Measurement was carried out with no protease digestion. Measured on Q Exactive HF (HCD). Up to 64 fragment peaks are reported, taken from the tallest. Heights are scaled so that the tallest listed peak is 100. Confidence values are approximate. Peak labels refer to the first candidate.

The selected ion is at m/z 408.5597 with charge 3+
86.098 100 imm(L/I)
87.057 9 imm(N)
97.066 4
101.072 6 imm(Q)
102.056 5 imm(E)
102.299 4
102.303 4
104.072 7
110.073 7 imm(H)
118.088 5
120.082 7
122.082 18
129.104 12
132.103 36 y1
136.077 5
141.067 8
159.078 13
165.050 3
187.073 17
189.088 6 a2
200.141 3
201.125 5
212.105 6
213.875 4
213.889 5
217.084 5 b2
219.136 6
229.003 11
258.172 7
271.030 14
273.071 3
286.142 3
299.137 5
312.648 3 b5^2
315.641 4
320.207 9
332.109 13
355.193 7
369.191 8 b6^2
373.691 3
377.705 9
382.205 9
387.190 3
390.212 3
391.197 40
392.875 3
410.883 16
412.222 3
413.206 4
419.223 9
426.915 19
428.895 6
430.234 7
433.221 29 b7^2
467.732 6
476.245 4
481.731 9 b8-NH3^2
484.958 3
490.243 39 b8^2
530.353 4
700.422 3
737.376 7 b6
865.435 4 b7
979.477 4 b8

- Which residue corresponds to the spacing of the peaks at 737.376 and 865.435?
  The residue matching the gap of 128.059 is glutamine (Q), residue mass 128.059.

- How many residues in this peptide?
  10 residues long.

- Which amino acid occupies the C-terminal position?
  The residue is leucine or isoleucine (L/I).

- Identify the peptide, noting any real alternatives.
  SEHRNLQNLL
Probability: 0.99
Not ruled out: none found

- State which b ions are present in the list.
  b2, b5, b6, b7 and b8.

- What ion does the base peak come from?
  The signal at m/z 86.098 is annotated imm(L/I): the immonium ion of leucine or isoleucine.